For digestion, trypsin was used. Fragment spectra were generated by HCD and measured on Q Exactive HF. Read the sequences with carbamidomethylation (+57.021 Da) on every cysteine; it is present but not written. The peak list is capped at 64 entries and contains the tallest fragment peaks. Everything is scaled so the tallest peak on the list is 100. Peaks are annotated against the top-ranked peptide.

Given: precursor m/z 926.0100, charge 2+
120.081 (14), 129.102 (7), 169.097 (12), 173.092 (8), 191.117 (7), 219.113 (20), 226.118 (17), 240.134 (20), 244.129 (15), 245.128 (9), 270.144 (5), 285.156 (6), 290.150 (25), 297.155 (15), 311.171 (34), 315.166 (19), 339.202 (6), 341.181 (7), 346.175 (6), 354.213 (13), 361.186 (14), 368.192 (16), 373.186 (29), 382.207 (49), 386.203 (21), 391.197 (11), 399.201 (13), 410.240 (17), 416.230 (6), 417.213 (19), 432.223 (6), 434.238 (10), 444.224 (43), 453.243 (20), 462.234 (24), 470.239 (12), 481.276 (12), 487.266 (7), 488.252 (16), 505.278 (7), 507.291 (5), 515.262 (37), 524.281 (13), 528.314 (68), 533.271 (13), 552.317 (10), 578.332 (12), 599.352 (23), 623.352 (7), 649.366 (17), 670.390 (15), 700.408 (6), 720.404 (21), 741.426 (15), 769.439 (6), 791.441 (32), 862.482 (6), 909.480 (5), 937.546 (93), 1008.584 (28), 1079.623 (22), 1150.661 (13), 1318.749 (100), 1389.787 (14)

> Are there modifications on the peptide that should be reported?
No, none to report.

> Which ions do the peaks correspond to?
imm(F)	120.081
y(1)-H2O	129.102
internal AP	169.097
internal AT	173.092
a(2)	191.117
b(2)	219.113
internal AAT-H2O	226.118
internal AAP	240.134
internal AAT	244.129
internal AAAA	285.156
b(3)	290.150
internal AAPA	311.171
internal AATA	315.166
internal AAPV	339.202
internal TAAP	341.181
b(4)-H2O	373.186
internal PAAAA	382.207
b(4)	391.197
internal PVAAA	410.240
a(5)	434.238
b(5)-H2O	444.224
b(5)	462.234
a(6)	505.278
internal PVAAAP	507.291
b(6)-H2O	515.262
y(6)	528.314
b(6)	533.271
y(7)	599.352
y(8)	670.390
y(9)	741.426
y(11)	937.546
y(12)	1008.584
y(13)	1079.623
y(14)	1150.661
y(16)	1318.749
y(17)	1389.787

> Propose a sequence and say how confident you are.
1. FAATAAPAAAAPVAAAPAAAAK, 0.99

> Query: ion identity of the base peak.
The m/z 1318.749 peak is y(16), meaning the last 16 residues (PAAAAPVAAAPAAAAK), charge 1+.